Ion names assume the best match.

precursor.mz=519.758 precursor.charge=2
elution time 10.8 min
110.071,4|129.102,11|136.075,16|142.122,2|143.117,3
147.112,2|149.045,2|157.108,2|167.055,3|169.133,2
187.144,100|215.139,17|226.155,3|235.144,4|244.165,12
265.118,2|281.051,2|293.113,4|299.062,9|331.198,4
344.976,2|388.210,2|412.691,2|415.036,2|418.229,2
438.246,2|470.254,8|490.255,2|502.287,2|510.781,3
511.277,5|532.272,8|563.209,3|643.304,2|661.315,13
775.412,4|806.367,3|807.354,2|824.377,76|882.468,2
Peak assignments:
m/z 147.112: y1 +K
m/z 244.165: y2 +P
m/z 331.198: y3 +S
m/z 418.229: y4 +S
m/z 532.272: y5 +N
m/z 661.315: y6 +E
m/z 824.377: y7 +Y
m/z 412.691: y7²⁺
m/z 215.139: b2 +TI
m/z 129.102: y1-H2O
m/z 226.155: y2-H2O
m/z 643.304: y6-H2O
m/z 806.367: y7-H2O
m/z 807.354: y7-NH3
m/z 187.144: a2
m/z 265.118: internal-YE-CO
m/z 293.113: internal-YE
m/z 136.075: Y immonium
Proposed sequence: TIYENSSPK [99%]
PTMs: none | Chemical formula: C45H71N11O17 | Calculated mass: 1037.5029 Da | Backbone bonds with an ion: 7 of 8 | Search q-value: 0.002 | Measured neutral mass: 1037.501 Da

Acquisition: Organism of origin: Homo sapiens. Recorded for this sample: strain: LP-1; material: cell line MHC class I immunopeptides; extract: sequential acetonitrile elution (mix). The spectra come from peptides that were not subjected to protease digestion. Precursors were fragmented using HCD; instrument: Q Exactive.